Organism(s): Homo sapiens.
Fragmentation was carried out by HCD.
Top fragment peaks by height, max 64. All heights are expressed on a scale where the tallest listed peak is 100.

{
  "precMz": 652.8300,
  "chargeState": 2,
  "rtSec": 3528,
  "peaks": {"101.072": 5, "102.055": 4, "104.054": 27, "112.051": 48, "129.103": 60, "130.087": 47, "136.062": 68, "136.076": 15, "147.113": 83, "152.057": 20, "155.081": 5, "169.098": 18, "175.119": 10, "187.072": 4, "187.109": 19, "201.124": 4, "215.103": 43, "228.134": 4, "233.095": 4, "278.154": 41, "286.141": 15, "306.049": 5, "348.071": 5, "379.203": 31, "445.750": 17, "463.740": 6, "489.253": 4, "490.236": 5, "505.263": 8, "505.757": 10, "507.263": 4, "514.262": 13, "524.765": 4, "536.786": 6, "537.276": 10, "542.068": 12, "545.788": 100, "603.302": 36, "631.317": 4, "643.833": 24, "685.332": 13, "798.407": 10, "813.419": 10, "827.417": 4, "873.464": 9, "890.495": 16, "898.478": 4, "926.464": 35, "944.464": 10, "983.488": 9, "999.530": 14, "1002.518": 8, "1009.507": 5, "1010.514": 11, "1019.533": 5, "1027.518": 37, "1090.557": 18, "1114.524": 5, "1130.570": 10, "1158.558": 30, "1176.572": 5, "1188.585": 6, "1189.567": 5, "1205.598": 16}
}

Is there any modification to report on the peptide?
No, there is none to report.

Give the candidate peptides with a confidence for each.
{"VDAENRLQTMK": "very likely, 90%"}

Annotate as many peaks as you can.
545.788 y9++, 147.113 y1, 129.103 y1-H2O, 130.087 y1-NH3, 215.103 b2, 278.154 y2, 1027.518 b9, 603.302 y10++, 926.464 b8, 379.203 y3, 1158.558 b10, 104.054 imm(M), 643.833 prec-H2O++, 187.109 a2, 1090.557 y9, 445.750 y7++, 890.495 y7, 1205.598 y10, 286.141 b3, 999.530 a9, 514.262 b9++, 685.332 b6, 1130.570 a10, 505.757 b9-NH3++, 537.276 y9-NH3++, 798.407 b7, 873.464 y7-NH3, 505.263 b9-H2O++, 1002.518 y8-NH3, 536.786 y9-H2O++, 1188.585 y10-NH3, 463.740 b8++, 1019.533 y8, 1009.507 b9-H2O, 101.072 imm(Q), 490.236 y4-NH3, 233.095 int. TM, 187.072 int. DA, 898.478 a8, 102.055 imm(E), 489.253 y4-H2O, 507.263 y4